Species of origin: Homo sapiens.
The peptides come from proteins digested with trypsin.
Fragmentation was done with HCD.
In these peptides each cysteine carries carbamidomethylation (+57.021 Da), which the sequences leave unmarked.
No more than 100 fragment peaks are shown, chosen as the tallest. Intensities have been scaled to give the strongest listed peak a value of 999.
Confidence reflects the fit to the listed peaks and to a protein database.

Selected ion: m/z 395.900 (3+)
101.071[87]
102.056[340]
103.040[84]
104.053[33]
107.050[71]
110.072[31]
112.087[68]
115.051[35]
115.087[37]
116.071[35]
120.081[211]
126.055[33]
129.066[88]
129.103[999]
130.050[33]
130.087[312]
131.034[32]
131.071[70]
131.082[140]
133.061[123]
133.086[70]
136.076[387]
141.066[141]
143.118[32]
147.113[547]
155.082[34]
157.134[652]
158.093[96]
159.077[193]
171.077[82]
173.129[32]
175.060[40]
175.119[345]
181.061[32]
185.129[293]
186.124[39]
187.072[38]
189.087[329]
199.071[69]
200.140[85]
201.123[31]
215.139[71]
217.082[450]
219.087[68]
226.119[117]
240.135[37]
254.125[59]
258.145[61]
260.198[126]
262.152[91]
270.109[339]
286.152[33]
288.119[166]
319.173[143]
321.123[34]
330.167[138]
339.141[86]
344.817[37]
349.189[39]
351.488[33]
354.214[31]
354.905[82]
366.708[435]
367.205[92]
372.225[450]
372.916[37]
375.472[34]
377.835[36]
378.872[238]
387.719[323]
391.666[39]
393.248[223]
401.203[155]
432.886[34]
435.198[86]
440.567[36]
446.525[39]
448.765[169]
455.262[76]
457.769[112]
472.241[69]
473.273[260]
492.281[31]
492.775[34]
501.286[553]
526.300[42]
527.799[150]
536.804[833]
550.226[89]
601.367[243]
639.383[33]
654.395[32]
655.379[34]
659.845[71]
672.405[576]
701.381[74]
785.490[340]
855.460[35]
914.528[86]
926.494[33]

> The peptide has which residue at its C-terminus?
Residue: lysine (K).

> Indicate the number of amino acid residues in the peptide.
The peptide has 11 residues.

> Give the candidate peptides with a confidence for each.
  LASELAKTPQK, secure, 99%

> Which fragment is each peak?
101.071 Q immonium, 102.056 E immonium, 129.103 y1-H2O, 130.087 y1-NH3, 131.082 int AS-CO, 141.066 int AS-H2O, 147.113 y1, 157.134 a2, 159.077 int AS, 185.129 b2, 189.087 int SE-CO, 199.071 int SE-H2O, 200.140 int AK, 217.082 int SE, 226.119 int PQ, 258.145 y2-NH3, 270.109 int ASE-H2O, 288.119 int ASE, 330.167 int SEL, 354.214 y3-H2O, 372.225 y3, 393.248 y7++, 401.203 b4, 448.765 y8-H2O++, 455.262 y4-H2O, 457.769 y8++, 473.273 y4, 492.281 y9-H2O++, 492.775 y9-NH3++, 501.286 y9++, 527.799 y10-H2O++, 536.804 y10++, 601.367 y5, 654.395 y6-H2O, 655.379 y6-NH3, 672.405 y6, 785.490 y7, 914.528 y8

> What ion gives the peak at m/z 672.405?
Ion y6 is the peak at m/z 672.405: the last 6 residues (AKTPQK), charge 1+.

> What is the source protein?
Origin recognition complex subunit 2 (ORC2, Q13416), residues 109 to 119.